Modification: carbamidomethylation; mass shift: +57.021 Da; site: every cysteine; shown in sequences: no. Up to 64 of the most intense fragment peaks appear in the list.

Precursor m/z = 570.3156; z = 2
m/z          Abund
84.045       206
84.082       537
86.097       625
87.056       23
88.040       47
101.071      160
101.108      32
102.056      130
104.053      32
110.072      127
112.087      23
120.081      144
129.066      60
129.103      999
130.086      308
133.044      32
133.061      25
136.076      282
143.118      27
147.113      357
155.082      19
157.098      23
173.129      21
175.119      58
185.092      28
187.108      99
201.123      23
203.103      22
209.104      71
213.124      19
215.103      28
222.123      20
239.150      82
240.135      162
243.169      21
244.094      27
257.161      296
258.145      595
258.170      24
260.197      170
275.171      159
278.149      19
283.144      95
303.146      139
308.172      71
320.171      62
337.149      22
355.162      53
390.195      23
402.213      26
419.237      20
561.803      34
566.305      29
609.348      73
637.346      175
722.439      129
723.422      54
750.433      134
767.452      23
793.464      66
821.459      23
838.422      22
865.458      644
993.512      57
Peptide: YRVFALDQK (99%)
PTMs: none; Chemical formula: C53H82N14O14; Share of listed intensity explained: 78%; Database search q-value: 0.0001; Measured neutral mass: 1138.617 Da; Order not shown by the fragments: Y1-R2
Explained peaks: 84.05 immonium Q-NH3, 84.08 immonium K-NH3, 86.10 immonium L/I, 88.04 immonium D, 101.07 immonium Q, 101.11 immonium K, 112.09 immonium R-NH3, 120.08 immonium F, 129.10 y1-H2O, 130.09 y1-NH3, 136.08 immonium Y, 147.11 y1, 244.09 DQ internal, 257.16 y2-H2O, 258.15 y2-NH3, 275.17 y2, 303.15 b2-NH3, 320.17 b2, 390.20 y3, 402.21 b3-NH3, 419.24 b3, 561.80 precursor-NH3++, 566.31 b4, 609.35 a5, 637.35 b5, 722.44 a6, 750.43 b6, 865.46 b7, 993.51 b8

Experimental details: Origin (species): Mus musculus. Recorded for this sample: strain: GAN-KP gastric cancer cells; material: extracellular vesicles from conditioned medium. Digestion enzyme: trypsin. The measurements were made on Q Exactive.